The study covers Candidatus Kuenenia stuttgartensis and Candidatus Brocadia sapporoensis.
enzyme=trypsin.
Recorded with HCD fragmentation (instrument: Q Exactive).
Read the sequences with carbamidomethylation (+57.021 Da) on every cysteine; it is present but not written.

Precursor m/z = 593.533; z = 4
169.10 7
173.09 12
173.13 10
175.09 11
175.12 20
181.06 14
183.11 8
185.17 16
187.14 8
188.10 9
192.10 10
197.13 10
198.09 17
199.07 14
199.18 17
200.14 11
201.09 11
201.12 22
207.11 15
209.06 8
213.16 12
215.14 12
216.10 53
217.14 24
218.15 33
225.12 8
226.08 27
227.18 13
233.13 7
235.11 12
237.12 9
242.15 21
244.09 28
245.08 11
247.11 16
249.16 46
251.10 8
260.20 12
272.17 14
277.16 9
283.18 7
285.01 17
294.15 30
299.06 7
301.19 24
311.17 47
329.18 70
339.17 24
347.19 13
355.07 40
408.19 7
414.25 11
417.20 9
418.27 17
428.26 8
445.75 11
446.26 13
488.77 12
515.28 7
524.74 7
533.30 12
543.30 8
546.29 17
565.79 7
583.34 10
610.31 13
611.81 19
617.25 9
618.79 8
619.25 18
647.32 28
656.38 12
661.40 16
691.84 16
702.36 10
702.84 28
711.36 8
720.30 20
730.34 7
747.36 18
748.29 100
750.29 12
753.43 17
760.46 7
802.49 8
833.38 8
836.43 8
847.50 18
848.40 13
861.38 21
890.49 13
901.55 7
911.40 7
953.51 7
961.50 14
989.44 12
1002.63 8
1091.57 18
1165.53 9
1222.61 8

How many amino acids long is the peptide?
20 residues long.

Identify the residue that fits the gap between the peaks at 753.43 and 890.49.
The observed gap, 137.06, agrees with the residue mass of histidine (H), 137.06.

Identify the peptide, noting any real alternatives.
MSRDEEIQYAEEHGIHVEAK
Confidence: 99%

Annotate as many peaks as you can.
  200.14 y2-H2O
  201.12 y2-NH3
  218.15 y2
  329.18 y3-H2O
  347.19 y3
  428.26 y4-H2O
  445.75 y8^2
  446.26 y4
  565.79 y10-H2O^2
  610.31 y11^2
  619.25 b5
  691.84 y12^2
  720.30 a6
  747.36 y19^3
  748.29 b6
  753.43 y7
  833.38 a7
  861.38 b7
  890.49 y8
  989.44 b8
Further peaks fit a co-eluting peptide: ENLQAMDESVKDASLK (3+), giving b2 244.09, y2 260.20, y4 418.27, y6 661.40, y7 760.46, y8 847.50, y10 1091.57, y11 1222.61